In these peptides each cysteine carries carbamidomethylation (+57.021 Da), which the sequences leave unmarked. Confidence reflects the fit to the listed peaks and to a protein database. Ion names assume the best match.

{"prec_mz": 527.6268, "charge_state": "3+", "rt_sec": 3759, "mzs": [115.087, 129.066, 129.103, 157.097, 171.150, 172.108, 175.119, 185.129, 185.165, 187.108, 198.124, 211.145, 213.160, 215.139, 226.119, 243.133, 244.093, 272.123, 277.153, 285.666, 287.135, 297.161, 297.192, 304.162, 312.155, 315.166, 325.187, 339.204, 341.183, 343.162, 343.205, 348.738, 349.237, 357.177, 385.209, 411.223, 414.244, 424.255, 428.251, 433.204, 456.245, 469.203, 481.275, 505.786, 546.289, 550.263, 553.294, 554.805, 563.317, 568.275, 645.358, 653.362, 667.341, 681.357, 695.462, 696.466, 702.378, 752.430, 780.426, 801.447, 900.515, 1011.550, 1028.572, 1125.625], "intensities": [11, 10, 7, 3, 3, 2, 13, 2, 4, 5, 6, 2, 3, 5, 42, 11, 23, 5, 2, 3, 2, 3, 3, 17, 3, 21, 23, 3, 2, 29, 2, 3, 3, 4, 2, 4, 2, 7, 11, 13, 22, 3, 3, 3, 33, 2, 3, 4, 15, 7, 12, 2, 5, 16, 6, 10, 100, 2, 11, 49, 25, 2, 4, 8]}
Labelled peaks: 175.119 is y1 +R | 304.162 is y2 +E | 433.204 is y3 +E | 546.289 is y4 +L | 645.358 is y5 +V | 702.378 is y6 +G | 801.447 is y7 +V | 900.515 is y8 +V | 1028.572 is y9 +Q | 1125.625 is y10 +P | 563.317 is y10(2+) | 129.066 is b2 +AG | 244.093 is b3 +D | 343.162 is b4 +V | 456.245 is b5 +I | 553.294 is b6 +P | 681.357 is b7 +Q | 780.426 is b8 +V | 287.135 is y2-17 | 1011.550 is y9-17 | 505.786 is y9-18(2+) | 554.805 is y10-17(2+) | 315.166 is a4 | 428.251 is a5 | 653.362 is a7 | 752.430 is a8 | 129.103 is internal VG-28 | 157.097 is internal VG | 185.165 is internal VI-28 | 198.124 is internal PQ-28 | 211.145 is internal IP | 213.160 is internal VI | 215.139 is internal LE-28 | 226.119 is internal PQ | 243.133 is internal LE | 272.123 is internal GDV | 325.187 is internal PQV | 339.204 is internal IPQ | 385.209 is internal GDVI | 424.255 is internal PQVV | 481.275 is internal PQVVG
Match: AGDVIPQVVGVLEER, confident, 99%
Molecular formula: C69H117N19O23
Theoretical neutral mass: 1579.8570 Da
Explained intensity: 86%
Species: Photorhabdus laumondii
Stretches of unproven order: A1-G2

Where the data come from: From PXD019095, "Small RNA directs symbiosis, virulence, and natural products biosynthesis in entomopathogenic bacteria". Sample from Photorhabdus laumondii. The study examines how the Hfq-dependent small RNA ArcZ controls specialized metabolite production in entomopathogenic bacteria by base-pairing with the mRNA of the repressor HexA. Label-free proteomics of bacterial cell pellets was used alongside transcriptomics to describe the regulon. Digestion enzyme: trypsin. The spectra were recorded on Q Exactive.